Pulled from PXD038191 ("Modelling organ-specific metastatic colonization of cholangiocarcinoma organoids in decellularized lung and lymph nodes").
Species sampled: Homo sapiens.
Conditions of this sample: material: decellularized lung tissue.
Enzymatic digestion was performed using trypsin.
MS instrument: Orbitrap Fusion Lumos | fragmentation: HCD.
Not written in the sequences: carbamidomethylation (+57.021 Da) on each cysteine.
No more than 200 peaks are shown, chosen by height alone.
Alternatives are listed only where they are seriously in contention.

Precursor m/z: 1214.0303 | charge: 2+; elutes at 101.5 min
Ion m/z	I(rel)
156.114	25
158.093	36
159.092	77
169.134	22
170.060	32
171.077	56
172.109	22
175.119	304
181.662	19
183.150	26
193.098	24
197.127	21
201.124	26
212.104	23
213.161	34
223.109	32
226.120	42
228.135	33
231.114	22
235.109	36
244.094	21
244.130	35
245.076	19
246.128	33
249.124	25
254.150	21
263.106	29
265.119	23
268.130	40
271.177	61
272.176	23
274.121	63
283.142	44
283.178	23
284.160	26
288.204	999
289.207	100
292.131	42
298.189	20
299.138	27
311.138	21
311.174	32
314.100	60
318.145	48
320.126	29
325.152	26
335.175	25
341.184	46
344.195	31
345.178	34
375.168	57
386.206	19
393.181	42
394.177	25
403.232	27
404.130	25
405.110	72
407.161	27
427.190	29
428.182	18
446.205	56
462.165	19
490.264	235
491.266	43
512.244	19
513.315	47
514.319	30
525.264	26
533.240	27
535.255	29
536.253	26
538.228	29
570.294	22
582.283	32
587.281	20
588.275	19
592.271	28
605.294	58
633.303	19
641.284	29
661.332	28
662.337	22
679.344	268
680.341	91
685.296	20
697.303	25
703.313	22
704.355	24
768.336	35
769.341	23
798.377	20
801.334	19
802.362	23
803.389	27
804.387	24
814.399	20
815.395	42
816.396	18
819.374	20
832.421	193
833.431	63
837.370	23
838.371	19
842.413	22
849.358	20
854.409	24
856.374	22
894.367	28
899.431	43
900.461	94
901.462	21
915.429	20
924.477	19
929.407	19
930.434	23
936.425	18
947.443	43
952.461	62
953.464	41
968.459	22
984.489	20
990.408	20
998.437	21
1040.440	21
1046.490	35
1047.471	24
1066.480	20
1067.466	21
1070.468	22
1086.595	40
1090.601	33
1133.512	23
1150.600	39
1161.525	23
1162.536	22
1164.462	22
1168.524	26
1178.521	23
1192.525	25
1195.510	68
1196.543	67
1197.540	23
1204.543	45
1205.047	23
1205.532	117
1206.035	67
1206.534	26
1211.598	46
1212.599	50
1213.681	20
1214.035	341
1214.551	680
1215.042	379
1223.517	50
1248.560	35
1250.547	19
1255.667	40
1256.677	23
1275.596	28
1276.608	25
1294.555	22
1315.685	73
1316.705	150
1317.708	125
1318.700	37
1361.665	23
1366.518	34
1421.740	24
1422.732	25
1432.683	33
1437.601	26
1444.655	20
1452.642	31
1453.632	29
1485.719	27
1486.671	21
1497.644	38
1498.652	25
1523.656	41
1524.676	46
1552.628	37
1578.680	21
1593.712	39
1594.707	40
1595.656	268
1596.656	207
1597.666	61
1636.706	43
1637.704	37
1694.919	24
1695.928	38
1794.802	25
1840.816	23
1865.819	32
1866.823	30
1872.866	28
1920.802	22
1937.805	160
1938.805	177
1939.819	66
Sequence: GSFTYFAPSNEAWDNLDSDIR and a sodium ion in place of a proton (+21.982 Da), position not fixed by the fragments
Probability correct: 90%
Alternative assignments: -
Protein match: Periostin (POSTN, Q15063); Taxon: Homo sapiens; Precursor neutral mass: 2426.046 Da
Fragment ions: y2 = 288.204; parent 2+ = 1214.035; y1 = 175.119; b14 = 1595.656; y4 = 490.264; b14 isotope = 1596.656; y7 = 832.421; b17 isotope = 1938.805; b17 = 1937.805; parent-NH3 2+ = 1205.532; y2 isotope = 289.207; immonium W = 159.092; a11 = 1195.510; parent-NH3 2+ isotope = 1206.035; b17 2nd isotope = 1939.819; b3-H2O = 274.121; y7 isotope = 833.431; b14 2nd isotope = 1597.666; y2-NH3 = 271.177; y5 = 605.294; b4-H2O = 375.168; b11 = 1223.517; y10 = 1204.543; y8 = 947.443; y14-NH3 = 1636.706; y4 isotope = 491.266; b3 = 292.131; y7-NH3 = 815.395; b4 = 393.181; y14-NH3 isotope = 1637.704; y1-NH3 = 158.093; int. SF = 235.109; int. NL = 228.135; b5-H2O = 538.228; y3 = 403.232; int. PSN = 299.138; parent-NH3 2+ 2nd isotope = 1206.534; int. FT = 249.124; y9 = 1133.512; y8-NH3 = 930.434; int. TY = 265.119; int. FT-H2O = 231.114; b12 = 1294.555; b6 = 703.313; b17-NH3 = 1920.802; int. YF = 311.138; y5-H2O = 587.281; y7-H2O = 814.399; b6-H2O = 685.296; y5-NH3 = 588.275; y3-NH3 = 386.206; y7-NH3 isotope = 816.396; y16 2+ = 936.425